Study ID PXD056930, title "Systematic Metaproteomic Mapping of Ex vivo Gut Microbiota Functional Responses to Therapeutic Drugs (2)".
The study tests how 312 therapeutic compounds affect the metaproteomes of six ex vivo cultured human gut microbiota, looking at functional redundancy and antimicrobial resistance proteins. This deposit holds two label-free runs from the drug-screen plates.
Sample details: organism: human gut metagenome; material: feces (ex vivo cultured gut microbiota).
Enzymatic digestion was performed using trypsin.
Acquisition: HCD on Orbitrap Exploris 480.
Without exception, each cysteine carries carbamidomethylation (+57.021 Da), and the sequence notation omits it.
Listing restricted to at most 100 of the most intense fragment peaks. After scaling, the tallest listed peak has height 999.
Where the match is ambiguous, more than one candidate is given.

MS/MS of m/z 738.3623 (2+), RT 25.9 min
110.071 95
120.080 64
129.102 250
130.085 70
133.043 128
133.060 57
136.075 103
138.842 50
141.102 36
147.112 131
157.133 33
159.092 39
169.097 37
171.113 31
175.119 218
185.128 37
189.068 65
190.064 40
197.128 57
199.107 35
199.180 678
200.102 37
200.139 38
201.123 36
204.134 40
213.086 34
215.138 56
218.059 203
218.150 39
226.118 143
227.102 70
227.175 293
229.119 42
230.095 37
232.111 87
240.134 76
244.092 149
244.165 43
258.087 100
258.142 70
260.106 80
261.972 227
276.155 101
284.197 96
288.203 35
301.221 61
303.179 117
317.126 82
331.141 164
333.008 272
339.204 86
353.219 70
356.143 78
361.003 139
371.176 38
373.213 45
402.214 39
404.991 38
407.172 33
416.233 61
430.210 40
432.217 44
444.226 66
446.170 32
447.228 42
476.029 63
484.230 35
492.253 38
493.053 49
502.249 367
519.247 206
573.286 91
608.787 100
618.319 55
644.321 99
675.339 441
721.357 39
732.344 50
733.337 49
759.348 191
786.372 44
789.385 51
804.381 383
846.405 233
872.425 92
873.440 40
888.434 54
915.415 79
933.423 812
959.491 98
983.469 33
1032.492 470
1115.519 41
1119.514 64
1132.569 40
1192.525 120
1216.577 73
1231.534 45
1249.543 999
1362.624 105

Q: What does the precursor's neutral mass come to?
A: 1474.710 Da, i.e. (m/z − 1.00728) × 2.

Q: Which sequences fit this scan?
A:
1. ILGCVEEGVSEGAR (prob. 0.99)

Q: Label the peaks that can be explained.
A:
133.043  imm(C(cam))
171.113  internal LG
175.119  y1+
190.064  internal GC-CO
199.180  a2+
201.123  internal VE-CO
218.059  internal GC
227.175  b2+
229.119  internal VE
232.111  internal CV-CO
260.106  internal CV
284.197  b3+
303.179  y3+
317.126  internal GCV
331.141  internal LGC
416.233  a4+
430.210  internal LGCV
432.217  y4+
444.226  b4+
446.170  internal GCVE
519.247  y5+
618.319  y6+
675.339  y7+
786.372  y8-H2O+
804.381  y8+
915.415  y9-H2O+
933.423  y9+
1032.492  y10+
1192.525  y11+
1231.534  y12-H2O+
1249.543  y12+
1362.624  y13+